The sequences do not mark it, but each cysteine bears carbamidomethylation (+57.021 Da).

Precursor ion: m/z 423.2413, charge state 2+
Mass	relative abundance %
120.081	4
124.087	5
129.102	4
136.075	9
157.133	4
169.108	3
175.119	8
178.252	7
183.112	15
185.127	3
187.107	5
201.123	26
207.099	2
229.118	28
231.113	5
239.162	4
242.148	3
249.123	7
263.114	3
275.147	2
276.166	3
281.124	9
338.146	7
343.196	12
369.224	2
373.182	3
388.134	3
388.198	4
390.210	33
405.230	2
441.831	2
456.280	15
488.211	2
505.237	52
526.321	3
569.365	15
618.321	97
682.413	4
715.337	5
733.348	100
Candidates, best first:
* EFLLTGR[Label:13C(6)15N(4)] | good
Chemical formula: C32[13C]6H62N6[15N]4O11; Bonds covered: 5 of 6; Protein: Importin-4 (IPO4, Q8TEX9); Location: 528-534; Taxon: Homo sapiens; Observed mass: 844.468 Da
Fragment ions: 569.37: y5, 456.28: y4, 343.20: y3, 249.12: a2, 120.08: immonium F, 185.13: y1, 242.15: y2

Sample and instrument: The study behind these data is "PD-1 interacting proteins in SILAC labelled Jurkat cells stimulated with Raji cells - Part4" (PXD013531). Species of origin: Homo sapiens. The sample: strain: Jurkat T cells with heavy-labelled Raji B cells; material: PD-1-OST affinity-purified complexes from cell lysate; extract: Strep-Tactin affinity purification. Proteolytic enzyme: trypsin. Mass spectrometer: Orbitrap Fusion Lumos. Fragment m/z values are singly charged equivalents where a charge could be assigned, and as recorded otherwise.